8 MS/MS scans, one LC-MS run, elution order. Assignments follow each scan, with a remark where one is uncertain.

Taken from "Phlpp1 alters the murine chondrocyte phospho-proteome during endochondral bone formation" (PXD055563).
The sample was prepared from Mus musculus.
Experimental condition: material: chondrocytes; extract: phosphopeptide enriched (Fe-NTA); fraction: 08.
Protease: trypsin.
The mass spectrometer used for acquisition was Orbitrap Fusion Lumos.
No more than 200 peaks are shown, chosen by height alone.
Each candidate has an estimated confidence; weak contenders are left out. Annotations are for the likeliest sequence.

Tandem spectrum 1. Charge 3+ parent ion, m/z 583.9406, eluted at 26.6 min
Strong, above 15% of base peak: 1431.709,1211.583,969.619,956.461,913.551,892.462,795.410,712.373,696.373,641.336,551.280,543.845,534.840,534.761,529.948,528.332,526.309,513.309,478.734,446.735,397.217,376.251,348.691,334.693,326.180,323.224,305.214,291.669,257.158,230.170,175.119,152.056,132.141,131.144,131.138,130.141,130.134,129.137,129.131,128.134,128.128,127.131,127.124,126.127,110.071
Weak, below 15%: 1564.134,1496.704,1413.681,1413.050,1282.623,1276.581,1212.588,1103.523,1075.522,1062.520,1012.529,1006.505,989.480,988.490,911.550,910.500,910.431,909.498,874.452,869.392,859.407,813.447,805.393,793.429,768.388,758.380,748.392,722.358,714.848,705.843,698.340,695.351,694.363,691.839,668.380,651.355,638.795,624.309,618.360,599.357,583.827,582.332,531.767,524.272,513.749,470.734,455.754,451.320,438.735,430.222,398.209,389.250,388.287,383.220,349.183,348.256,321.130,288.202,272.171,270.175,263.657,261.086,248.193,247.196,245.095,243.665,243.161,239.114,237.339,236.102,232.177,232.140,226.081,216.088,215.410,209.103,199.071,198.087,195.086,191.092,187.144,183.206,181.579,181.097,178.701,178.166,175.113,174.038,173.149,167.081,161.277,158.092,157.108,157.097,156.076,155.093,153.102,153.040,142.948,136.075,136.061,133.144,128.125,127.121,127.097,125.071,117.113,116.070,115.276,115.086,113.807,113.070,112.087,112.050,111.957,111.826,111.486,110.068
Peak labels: H immonium = 110.071, R-NH3 immonium = 112.087, reporter ion = 126.127, reporter ion = 127.121, reporter ion = 127.124, reporter ion = 127.131, reporter ion = 128.125, reporter ion = 128.128, reporter ion = 128.134, reporter ion = 129.131, reporter ion = 129.137, reporter ion = 130.134, reporter ion = 130.141, reporter ion = 131.138, reporter ion = 131.144, reporter ion = 132.141, reporter ion = 133.144, y1-H2O+ = 157.108, y1-NH3+ = 158.092, y1+ = 175.119, internal-HT = 239.114, internal-PM[Oxidation] = 245.095, b2++ = 257.158, y4++ = 263.657, y2+ = 288.202, b3-H3PO4++ = 291.669, intact tag = 305.214, a1+ = 348.256, b4-H3PO4++ = 348.691, b1+ = 376.251, y3+ = 389.250, b5-H3PO4++ = 397.217, y8-CH4SO++ = 446.735, b6-H3PO4++ = 470.734, y8++ = 478.734, b2+ = 513.309, y4+ = 526.309, parent-H3PO4+++ = 551.280, b3-H3PO4+ = 582.332, y5-NH3+ = 624.309, y11-H3PO4++ = 638.795, y5+ = 641.336, y6-H2O+ = 694.363, y6-NH3+ = 695.351, b4-H3PO4+ = 696.373, y6+ = 712.373, b5-H3PO4+ = 793.429, y7-CH4SO+ = 795.410, y7+ = 859.407, y8-CH4SO+ = 892.462, y8+ = 956.461, y9-CH4SO+ = 1006.505, y11-H3PO4+ = 1276.581
Plausible peptides:
- [TMTpro]-AHS[Phospho]NPM[Oxidation]ADHTLR	99%

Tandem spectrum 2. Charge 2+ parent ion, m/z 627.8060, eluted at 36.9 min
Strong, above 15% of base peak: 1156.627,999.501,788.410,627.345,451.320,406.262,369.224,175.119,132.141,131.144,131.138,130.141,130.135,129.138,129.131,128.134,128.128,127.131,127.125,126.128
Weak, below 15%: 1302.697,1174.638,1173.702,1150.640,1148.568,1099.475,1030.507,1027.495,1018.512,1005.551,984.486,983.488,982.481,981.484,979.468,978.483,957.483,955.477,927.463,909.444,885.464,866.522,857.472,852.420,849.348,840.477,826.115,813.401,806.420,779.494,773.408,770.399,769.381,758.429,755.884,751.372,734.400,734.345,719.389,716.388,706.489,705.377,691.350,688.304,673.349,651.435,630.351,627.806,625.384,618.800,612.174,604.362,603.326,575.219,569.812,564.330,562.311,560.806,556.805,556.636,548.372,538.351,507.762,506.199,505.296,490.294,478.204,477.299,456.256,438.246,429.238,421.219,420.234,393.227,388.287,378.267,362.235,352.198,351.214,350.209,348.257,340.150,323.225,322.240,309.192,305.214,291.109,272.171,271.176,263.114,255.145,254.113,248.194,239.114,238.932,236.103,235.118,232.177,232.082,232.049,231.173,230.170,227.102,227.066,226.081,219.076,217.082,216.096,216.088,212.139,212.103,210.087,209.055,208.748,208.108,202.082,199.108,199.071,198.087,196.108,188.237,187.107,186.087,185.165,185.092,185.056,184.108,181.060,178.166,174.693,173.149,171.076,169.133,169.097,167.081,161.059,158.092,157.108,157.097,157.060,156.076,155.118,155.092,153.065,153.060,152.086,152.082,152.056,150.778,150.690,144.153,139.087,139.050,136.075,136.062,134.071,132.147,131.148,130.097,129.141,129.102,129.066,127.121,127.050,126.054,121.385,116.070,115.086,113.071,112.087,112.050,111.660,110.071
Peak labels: R-NH3 immonium = 112.087, reporter ion = 126.128, reporter ion = 127.121, reporter ion = 127.125, reporter ion = 127.131, reporter ion = 128.128, reporter ion = 128.134, reporter ion = 129.131, reporter ion = 129.138, reporter ion = 129.141, reporter ion = 130.135, reporter ion = 130.141, reporter ion = 131.138, reporter ion = 131.144, reporter ion = 131.148, reporter ion = 132.141, reporter ion = 132.147, y1-H2O+ = 157.108, y1-NH3+ = 158.092, y1+ = 175.119, y2-NH3+ = 255.145, y2+ = 272.171, intact tag = 305.214, y3-H2O+ = 351.214, y3-NH3+ = 352.198, y3+ = 369.224, a1+ = 378.267, b1+ = 406.262, y4-H3PO4+ = 438.246, b3+ = 604.362, parent-H2O++ = 618.800, parent++ = 627.806, b4+ = 719.389, y7-H3PO4+ = 751.372, b5-H3PO4+ = 788.410, y7+ = 849.348, b6-H3PO4+ = 885.464
Plausible peptides:
- [TMTpro]-TPTDS[Phospho]PPR	99%

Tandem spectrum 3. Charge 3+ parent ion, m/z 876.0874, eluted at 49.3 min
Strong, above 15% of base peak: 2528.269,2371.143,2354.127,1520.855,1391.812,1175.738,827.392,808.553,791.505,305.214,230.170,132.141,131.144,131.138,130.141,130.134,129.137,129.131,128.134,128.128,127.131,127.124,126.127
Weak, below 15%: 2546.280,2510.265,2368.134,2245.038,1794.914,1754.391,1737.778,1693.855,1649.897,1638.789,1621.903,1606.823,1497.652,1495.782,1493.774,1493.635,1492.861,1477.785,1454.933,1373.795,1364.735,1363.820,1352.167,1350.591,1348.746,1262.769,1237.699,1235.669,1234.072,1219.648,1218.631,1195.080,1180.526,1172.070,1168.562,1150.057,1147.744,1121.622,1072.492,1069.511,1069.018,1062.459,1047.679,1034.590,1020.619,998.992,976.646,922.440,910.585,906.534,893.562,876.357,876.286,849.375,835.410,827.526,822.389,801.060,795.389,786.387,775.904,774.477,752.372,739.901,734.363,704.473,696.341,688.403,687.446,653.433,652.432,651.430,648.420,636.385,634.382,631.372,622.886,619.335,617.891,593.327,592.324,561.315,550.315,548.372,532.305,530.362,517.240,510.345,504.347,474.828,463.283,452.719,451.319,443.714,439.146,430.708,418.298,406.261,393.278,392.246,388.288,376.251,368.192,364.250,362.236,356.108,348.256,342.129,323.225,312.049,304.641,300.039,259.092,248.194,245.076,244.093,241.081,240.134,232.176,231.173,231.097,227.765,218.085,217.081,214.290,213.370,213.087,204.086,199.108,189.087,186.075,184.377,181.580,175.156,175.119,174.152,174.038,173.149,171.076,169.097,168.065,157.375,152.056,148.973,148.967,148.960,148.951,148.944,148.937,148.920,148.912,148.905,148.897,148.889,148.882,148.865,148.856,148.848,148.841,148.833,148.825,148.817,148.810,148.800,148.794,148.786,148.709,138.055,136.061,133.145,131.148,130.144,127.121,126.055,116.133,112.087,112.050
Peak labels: R-NH3 immonium = 112.087, reporter ion = 126.127, reporter ion = 127.121, reporter ion = 127.124, reporter ion = 127.131, reporter ion = 128.128, reporter ion = 128.134, reporter ion = 129.131, reporter ion = 129.137, reporter ion = 130.134, reporter ion = 130.141, reporter ion = 130.144, reporter ion = 131.138, reporter ion = 131.144, reporter ion = 131.148, reporter ion = 132.141, reporter ion = 133.145, y1+ = 175.119, intact tag = 305.214, a1+ = 364.250, b1+ = 392.246, b2+ = 463.283, b3-H2O+ = 532.305, b3+ = 550.315, y7++ = 561.315, b4-H3PO4+ = 619.335, y3-NH3+ = 687.446, y3+ = 704.473, b5-H3PO4+ = 734.363, y4-NH3+ = 774.477, y4+ = 791.505, b6-H3PO4+ = 835.410, y5+ = 906.534, b7-H3PO4+ = 922.440, y6+ = 1034.590, y17-H3PO4++ = 1069.018, y17-H3PO4++ 13C = 1069.511, y7+ = 1121.622, b9-H3PO4+ = 1180.526, y8-NH3+ = 1218.631, y8+ = 1235.669, y9+ = 1348.746, y10+ = 1477.785, y11+ = 1606.823, y12+ = 1693.855, b14-H3PO4+ = 1737.778, y13+ = 1794.914
Plausible peptides:
- [TMTpro]-SASS[Phospho]DTSEELNSQDSPK[TMTpro]R	40%
- [TMTpro]-SASSDT[Phospho]SEELNSQDSPK[TMTpro]R	40%
- [TMTpro]-SASSDTS[Phospho]EELNSQDSPK[TMTpro]R	15%
The fragments leave the site open.

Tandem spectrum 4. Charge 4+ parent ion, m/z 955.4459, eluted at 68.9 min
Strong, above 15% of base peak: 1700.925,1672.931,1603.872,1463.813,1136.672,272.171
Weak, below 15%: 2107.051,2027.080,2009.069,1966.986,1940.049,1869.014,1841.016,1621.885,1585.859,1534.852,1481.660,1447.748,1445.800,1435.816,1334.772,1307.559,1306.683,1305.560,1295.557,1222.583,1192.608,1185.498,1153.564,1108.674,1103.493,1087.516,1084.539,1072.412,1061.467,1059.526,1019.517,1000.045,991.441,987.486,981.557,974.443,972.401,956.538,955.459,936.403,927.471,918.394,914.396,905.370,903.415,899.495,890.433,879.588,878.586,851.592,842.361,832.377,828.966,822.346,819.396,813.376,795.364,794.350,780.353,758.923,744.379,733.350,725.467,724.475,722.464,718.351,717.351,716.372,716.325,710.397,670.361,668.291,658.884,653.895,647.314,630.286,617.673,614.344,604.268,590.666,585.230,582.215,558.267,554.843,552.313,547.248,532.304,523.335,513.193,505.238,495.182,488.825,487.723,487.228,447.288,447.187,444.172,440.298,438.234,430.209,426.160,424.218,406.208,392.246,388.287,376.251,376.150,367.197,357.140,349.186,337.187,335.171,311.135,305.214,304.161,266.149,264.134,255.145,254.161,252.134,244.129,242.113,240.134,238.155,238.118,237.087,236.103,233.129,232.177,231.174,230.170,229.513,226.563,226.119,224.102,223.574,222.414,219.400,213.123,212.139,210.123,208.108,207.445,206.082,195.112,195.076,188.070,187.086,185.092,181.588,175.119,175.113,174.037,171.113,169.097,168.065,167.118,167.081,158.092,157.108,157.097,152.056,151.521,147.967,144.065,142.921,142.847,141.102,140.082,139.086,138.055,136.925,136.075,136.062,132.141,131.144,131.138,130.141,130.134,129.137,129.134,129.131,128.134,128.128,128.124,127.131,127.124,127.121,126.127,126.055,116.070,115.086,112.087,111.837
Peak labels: R-NH3 immonium = 112.087, reporter ion = 126.127, reporter ion = 127.121, reporter ion = 127.124, reporter ion = 127.131, reporter ion = 128.124, reporter ion = 128.128, reporter ion = 128.134, reporter ion = 129.131, reporter ion = 129.134, reporter ion = 129.137, reporter ion = 130.134, reporter ion = 130.141, reporter ion = 131.138, reporter ion = 131.144, reporter ion = 132.141, Y immonium = 136.075, internal-PA-CO = 141.102, internal-SP-CO = 157.097, y1-H2O+ = 157.108, y1-NH3+ = 158.092, internal-SP-H2O = 167.081, internal-PP-CO = 167.118, internal-PA = 169.097, y1+ = 175.119, internal-SP = 185.092, internal-PP = 195.112, internal-PSG-H2O = 224.102, internal-ATA-H2O = 226.119, internal-PAA = 240.134, internal-PSG = 242.113, internal-ATA = 244.129, y2-H2O+ = 254.161, y2-NH3+ = 255.145, internal-PPA = 266.149, y2+ = 272.171, intact tag = 305.214, internal-PPAA = 337.187, internal-PSGD = 357.140, internal-PPAT = 367.197, internal-PYD = 376.150, b1+ = 376.251, internal-PPAAS = 424.218, internal-PPATA = 438.234, b3++ = 440.298, internal-PSGDS = 444.172, internal-APYD = 447.187, b2+ = 447.288, b4++ = 488.825, internal-PC[Carbamidomethyl]PTE = 585.230, y5-NH3+ = 630.286, y5+ = 647.314, b7-H2O++ = 658.884, y6+ = 718.351, b9-H2O++ = 758.923, y7+ = 819.396, a3+ = 851.592, b3+ = 879.588, y8+ = 890.433, b12-H3PO4++ = 899.495, y9+ = 987.486, b14++ = 1019.517, y10+ = 1084.539, a5+ = 1108.674, b5+ = 1136.672, y11-H3PO4+ = 1153.564, b7+ = 1334.772, a8+ = 1435.816, b8-H2O+ = 1445.800, b8+ = 1463.813, b9+ = 1534.852, b10-H3PO4+ = 1603.872, b11-H3PO4+ = 1700.925, b13-H3PO4+ = 1869.014, b14-H3PO4+ = 1940.049, b13+ = 1966.986, b15-H3PO4+ = 2027.080, b15-H2O+ = 2107.051
Plausible peptides:
- [TMTpro]-AAK[TMTpro]PC[Carbamidomethyl]PTEAS[Phospho]PPAASPSGDSS[Phospho]PPATAPYDPR	40%
- [TMTpro]-AAK[TMTpro]PC[Carbamidomethyl]PTEAS[Phospho]PPAAS[Phospho]PSGDSSPPATAPYDPR	30%
- [TMTpro]-AAK[TMTpro]PC[Carbamidomethyl]PTEAS[Phospho]PPAASPS[Phospho]GDSSPPATAPYDPR	10%
- [TMTpro]-AAK[TMTpro]PC[Carbamidomethyl]PTEAS[Phospho]PPAASPSGDS[Phospho]SPPATAPYDPR	10%
The fragments leave the site open.

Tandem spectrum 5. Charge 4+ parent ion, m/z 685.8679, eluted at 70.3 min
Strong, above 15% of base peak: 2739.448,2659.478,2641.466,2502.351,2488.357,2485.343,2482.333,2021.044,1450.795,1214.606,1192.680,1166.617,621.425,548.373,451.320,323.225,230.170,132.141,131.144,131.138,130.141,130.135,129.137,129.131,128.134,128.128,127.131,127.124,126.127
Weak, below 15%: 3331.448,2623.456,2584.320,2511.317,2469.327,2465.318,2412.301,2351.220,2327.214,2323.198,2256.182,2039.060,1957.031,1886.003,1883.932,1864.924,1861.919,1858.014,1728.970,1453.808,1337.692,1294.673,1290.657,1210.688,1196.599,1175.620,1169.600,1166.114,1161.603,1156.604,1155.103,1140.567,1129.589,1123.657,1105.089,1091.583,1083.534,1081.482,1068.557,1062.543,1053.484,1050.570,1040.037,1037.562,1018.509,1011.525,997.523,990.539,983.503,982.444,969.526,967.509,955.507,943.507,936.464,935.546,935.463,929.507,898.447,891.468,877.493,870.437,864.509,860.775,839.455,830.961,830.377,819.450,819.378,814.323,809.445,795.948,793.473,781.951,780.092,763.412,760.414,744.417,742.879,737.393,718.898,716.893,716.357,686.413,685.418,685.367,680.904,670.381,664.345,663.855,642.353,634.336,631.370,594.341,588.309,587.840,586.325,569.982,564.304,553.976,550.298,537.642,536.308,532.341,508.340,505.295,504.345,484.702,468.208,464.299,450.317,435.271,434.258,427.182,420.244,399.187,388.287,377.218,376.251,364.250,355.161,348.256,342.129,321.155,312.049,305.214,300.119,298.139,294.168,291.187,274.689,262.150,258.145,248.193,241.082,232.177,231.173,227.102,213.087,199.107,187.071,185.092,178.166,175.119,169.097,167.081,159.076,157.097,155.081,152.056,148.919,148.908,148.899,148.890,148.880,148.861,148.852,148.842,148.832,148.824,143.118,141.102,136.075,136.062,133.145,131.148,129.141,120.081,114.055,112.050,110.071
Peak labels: F immonium = 120.081, reporter ion = 126.127, reporter ion = 127.124, reporter ion = 127.131, reporter ion = 128.128, reporter ion = 128.134, reporter ion = 129.131, reporter ion = 129.137, reporter ion = 129.141, reporter ion = 130.135, reporter ion = 130.141, reporter ion = 131.138, reporter ion = 131.144, reporter ion = 131.148, reporter ion = 132.141, reporter ion = 133.145, intact tag = 305.214, a1+ = 348.256, b1+ = 376.251, y1+ = 451.320, b2+ = 505.295, y3+ = 621.425, b3+ = 634.336, y11-H2O++ = 716.893, b8-H3PO4++ = 718.898, y12-H3PO4++ = 760.414, y5+ = 793.473, y6+ = 864.509, y7+ = 935.546, b14-H3PO4++ = 1011.525, b15-H3PO4++ = 1040.037, y8+ = 1050.570, b5+ = 1123.657, b6-H3PO4+ = 1192.680, b6+ = 1290.657, y11+ = 1450.795
Plausible peptides:
- [TMTpro]-AEEGK[TMTpro]S[Phospho]PFRDAAGDGIK[TMTpro]	90%

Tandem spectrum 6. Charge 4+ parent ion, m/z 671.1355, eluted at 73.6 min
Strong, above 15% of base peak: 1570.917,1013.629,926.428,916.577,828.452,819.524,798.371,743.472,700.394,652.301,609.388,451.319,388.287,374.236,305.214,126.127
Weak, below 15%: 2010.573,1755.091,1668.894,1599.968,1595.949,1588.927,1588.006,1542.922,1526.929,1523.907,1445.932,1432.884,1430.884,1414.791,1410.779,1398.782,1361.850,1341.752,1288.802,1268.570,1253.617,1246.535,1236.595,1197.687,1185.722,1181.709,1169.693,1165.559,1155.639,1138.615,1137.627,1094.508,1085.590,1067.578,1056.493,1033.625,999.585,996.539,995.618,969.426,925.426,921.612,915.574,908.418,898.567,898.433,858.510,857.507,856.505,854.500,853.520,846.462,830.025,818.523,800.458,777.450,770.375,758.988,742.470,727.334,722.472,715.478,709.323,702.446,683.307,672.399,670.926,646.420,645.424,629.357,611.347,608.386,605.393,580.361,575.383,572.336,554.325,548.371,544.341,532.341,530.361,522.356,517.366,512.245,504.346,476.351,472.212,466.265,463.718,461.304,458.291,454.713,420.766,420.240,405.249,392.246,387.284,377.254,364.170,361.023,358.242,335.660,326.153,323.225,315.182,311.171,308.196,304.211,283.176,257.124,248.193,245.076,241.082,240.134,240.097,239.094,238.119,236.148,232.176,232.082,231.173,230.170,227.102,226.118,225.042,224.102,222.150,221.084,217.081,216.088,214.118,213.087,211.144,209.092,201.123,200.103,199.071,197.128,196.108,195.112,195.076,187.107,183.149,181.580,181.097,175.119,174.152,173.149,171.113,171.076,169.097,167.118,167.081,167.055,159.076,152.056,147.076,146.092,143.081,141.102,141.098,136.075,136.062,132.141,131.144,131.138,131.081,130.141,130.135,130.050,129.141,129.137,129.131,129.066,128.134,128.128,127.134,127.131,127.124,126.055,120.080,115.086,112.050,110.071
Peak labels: internal-AA-CO = 115.086, reporter ion = 126.127, reporter ion = 127.124, reporter ion = 127.131, reporter ion = 127.134, reporter ion = 128.128, reporter ion = 128.134, internal-GA = 129.066, reporter ion = 129.131, reporter ion = 129.137, reporter ion = 129.141, reporter ion = 130.135, reporter ion = 130.141, internal-TG-CO = 131.081, reporter ion = 131.138, reporter ion = 131.144, reporter ion = 132.141, internal-PA-CO = 141.102, internal-AA = 143.081, internal-TG = 159.076, internal-PP-CO = 167.118, internal-PA = 169.097, internal-PL-CO = 183.149, internal-PP = 195.112, internal-AQ = 200.103, internal-LS = 201.123, internal-PL = 211.144, internal-AAA = 214.118, internal-QP = 226.118, internal-PAA = 240.134, internal-GAQ = 257.124, intact tag = 305.214, internal-PPL = 308.196, internal-PAAA = 311.171, internal-PPPL = 405.249, y1+ = 451.319, internal-PPLSA = 466.265, b1+ = 472.212, y2-H2O+ = 504.346, y2+ = 522.356, internal-K[TMTpro]P = 530.361, b3-H3PO4+ = 572.336, internal-AAK[TMTpro] = 575.383, y3+ = 609.388, b4-H3PO4+ = 629.357, internal-AAAK[TMTpro] = 646.420, b3-H2O+ = 652.301, b5-H3PO4+ = 700.394, b4-H2O+ = 709.323, y4+ = 722.472, b4+ = 727.334, internal-PAAAK[TMTpro] = 743.472, y9++ = 758.988, a5+ = 770.375, b5+ = 798.371, y5+ = 819.524, b6-H3PO4+ = 828.452, y11++ = 830.025, a6+ = 898.433, y6-H2O+ = 898.567, b6-H2O+ = 908.418, y6+ = 916.577, b6+ = 926.428, y7-H2O+ = 995.618, b8-H3PO4+ = 996.539, y7+ = 1013.629, b9-H3PO4+ = 1067.578, b10-H3PO4+ = 1138.615, b9+ = 1165.559, b10+ = 1236.595, y8+ = 1445.932, b11-H3PO4+ = 1570.917, y10+ = 1588.006, b11+ = 1668.894
Plausible peptides:
- [TMTpro]-S[Phospho]PTGAQPAAAK[TMTpro]PPPLSAK[TMTpro]	99%

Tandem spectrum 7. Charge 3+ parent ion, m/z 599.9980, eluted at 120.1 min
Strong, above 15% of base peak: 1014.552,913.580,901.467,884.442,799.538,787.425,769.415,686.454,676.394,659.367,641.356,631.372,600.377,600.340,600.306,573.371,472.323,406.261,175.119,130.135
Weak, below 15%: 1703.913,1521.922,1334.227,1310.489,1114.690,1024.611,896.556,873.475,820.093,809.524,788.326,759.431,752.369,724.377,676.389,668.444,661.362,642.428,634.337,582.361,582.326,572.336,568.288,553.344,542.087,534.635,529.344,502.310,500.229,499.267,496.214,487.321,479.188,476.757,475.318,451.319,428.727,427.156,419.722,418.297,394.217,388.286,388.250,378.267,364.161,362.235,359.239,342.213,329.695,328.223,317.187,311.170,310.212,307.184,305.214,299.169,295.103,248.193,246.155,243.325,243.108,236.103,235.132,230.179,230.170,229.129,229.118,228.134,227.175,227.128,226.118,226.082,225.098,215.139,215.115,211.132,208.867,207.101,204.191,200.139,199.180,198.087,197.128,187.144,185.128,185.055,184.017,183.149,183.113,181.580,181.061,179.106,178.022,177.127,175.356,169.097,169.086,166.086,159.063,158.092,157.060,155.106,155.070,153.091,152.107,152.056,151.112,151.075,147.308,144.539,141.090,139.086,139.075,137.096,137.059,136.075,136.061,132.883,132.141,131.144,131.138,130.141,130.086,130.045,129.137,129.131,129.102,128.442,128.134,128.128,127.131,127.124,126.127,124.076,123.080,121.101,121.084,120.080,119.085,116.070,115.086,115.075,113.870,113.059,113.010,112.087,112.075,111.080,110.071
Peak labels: R-NH3 immonium = 112.087, reporter ion = 126.127, reporter ion = 127.124, reporter ion = 127.131, reporter ion = 128.128, reporter ion = 128.134, reporter ion = 129.131, reporter ion = 129.137, reporter ion = 130.135, reporter ion = 130.141, reporter ion = 131.138, reporter ion = 131.144, reporter ion = 132.141, y1-NH3+ = 158.092, y1+ = 175.119, internal-LA = 185.128, internal-LT-CO = 187.144, internal-LT-H2O = 197.128, internal-LL-CO = 199.180, internal-NL-CO = 200.139, internal-QN-CO = 215.115, internal-LT = 215.139, internal-LL = 227.175, internal-NL = 228.134, y2-NH3+ = 229.129, internal-QN = 243.108, y2+ = 246.155, intact tag = 305.214, internal-LLT-H2O = 310.212, internal-LLT = 328.223, y3-NH3+ = 342.213, y3+ = 359.239, a1+ = 378.267, b1+ = 406.261, y4+ = 472.323, a2+ = 475.318, b3-H3PO4+ = 572.336, y5+ = 573.371, b4-H3PO4+ = 659.367, y6-H2O+ = 668.444, y6+ = 686.454, b5-H3PO4+ = 787.425, y7+ = 799.538, y8-NH3+ = 896.556, b6-H3PO4+ = 901.467, y8+ = 913.580, b7-H3PO4+ = 1014.552, y9-NH3+ = 1024.611
Plausible peptides:
- [TMTpro]-TPS[Phospho]SQNLLTLLAR	60%
- [TMTpro]-TPSS[Phospho]QNLLTLLAR	35%
The fragments leave the site open.

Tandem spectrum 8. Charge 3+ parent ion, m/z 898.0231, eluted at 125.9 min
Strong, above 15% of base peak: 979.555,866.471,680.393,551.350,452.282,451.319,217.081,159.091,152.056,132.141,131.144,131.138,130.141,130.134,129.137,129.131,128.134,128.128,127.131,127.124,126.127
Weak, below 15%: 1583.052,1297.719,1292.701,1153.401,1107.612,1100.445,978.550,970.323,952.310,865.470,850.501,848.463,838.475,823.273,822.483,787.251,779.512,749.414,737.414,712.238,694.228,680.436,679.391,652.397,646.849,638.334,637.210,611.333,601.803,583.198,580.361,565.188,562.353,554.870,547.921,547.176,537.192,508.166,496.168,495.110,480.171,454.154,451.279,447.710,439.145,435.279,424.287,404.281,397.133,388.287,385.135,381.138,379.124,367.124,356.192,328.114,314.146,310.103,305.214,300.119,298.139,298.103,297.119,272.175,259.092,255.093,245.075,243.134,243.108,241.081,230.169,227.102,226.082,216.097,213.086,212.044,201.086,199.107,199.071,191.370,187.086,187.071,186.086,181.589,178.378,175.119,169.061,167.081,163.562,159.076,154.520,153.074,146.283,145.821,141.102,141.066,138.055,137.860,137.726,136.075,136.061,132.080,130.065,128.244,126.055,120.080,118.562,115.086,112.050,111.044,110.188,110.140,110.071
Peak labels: F immonium = 120.080, reporter ion = 126.127, reporter ion = 127.124, reporter ion = 127.131, reporter ion = 128.128, reporter ion = 128.134, reporter ion = 129.131, reporter ion = 129.137, reporter ion = 130.134, reporter ion = 130.141, reporter ion = 131.138, reporter ion = 131.144, reporter ion = 132.141, internal-EG-CO = 159.076, W immonium = 159.091, internal-EG-H2O = 169.061, internal-NA = 186.086, internal-EG = 187.071, internal-AE = 201.086, y2-H2O+ = 217.081, internal-EE-H2O = 241.081, internal-QN = 243.108, internal-EE = 259.092, intact tag = 305.214, internal-QNA = 314.146, internal-LQN = 356.192, a1+ = 424.287, b1+ = 452.282, b2+ = 551.350, a3+ = 652.397, b3+ = 680.393, a4+ = 838.475, b4-H2O+ = 848.463, b4+ = 866.471, b5+ = 979.555, b6+ = 1107.612, b8+ = 1292.701
Plausible peptides:
- [TMTpro]-FVEWLQNAEEES[Phospho]ES[Phospho]EGEES	45%
- [TMTpro]-FVEWLQNAEEES[Phospho]ESEGEES[Phospho]	25%
- [TMTpro]-FVEWLQNAEEESES[Phospho]EGEES[Phospho]	20%
The fragments leave the site open.